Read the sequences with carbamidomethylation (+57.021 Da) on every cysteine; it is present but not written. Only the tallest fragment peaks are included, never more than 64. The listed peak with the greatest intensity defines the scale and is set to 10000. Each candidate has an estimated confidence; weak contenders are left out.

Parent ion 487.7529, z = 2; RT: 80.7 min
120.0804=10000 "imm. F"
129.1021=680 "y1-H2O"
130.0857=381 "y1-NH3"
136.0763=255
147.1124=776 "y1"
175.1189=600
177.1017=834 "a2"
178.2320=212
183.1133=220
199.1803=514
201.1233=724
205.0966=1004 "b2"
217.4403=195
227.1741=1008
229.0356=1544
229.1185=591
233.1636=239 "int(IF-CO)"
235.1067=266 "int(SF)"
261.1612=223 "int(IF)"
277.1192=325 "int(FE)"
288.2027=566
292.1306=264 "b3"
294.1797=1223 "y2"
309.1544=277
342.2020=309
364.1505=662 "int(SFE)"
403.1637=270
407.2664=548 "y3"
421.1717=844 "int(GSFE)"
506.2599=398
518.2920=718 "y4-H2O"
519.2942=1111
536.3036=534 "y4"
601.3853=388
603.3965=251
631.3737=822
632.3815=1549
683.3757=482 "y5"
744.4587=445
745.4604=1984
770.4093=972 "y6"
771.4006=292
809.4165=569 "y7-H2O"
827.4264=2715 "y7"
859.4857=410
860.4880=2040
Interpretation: FGSFEIFK 99%
Modified residues: none | Formula: C49H67N9O12 | Theoretical neutral mass: 973.4909 Da | Explained intensity: 59% | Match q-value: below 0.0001 | Protein match: Protein adenylyltransferase SelO, mitochondrial (SELENOO, Q9BVL4) | Species: Homo sapiens | Observed mass: 973.491 Da | Order not shown by the fragments: none
Looks chimeric with: IDILTELR (2+, m/z 486.79): 175.1189 (y1), 229.1185 (b2), 288.2027 (y2), 342.2020 (b3), 631.3737 (y5), 744.4587 (y6), 859.4857 (y7)

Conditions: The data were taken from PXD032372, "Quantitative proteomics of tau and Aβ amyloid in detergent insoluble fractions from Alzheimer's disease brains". Derived from Homo sapiens. Sample details: material: frontal cortex; clinical group: Alzheimer's disease. Proteins were proteolysed with trypsin. The measurements used Orbitrap Eclipse as the mass spectrometer and HCD for fragmentation.